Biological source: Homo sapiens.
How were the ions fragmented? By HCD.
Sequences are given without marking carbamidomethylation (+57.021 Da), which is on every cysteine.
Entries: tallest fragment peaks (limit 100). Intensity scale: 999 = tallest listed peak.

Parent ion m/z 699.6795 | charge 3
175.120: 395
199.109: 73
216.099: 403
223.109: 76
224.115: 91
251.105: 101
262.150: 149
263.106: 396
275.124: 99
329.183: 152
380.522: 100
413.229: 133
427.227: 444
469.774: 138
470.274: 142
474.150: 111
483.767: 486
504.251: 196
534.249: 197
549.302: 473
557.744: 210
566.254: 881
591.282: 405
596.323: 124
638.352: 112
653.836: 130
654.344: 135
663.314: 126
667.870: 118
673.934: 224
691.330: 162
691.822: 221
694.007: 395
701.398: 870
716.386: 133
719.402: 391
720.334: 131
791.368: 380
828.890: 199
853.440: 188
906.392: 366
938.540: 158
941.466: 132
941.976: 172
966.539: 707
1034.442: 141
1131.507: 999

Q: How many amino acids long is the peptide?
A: Residues: 19.

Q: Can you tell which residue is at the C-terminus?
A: Arginine, written R.

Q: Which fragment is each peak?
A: 175.120 is y1; 224.115 is y4^2; 504.251 is y5; 591.282 is y6; 720.334 is y7; 791.368 is y8; 906.392 is y9; 1034.442 is y10; 1131.507 is y11; 566.254 is y11^2; 691.330 is y13^2; 941.466 is y17^2; 216.099 is b2; 329.183 is b3; 716.386 is b6; 853.440 is b7; 427.227 is b7^2; 966.539 is b8; 483.767 is b8^2; 596.323 is b10^2; 653.836 is b11^2; 557.744 is y11-17^2; 938.540 is a8; 694.007 is precursor-17^3; 275.124 is internal HH; 941.976 is y17^2 isotope

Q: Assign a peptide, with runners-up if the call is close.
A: SQLLHHHLPQDAQ(deam)SGSGQR, 0.99

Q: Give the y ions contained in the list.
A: y1, y4, y5, y6, y7, y8, y9, y10, y11, y13 and y17.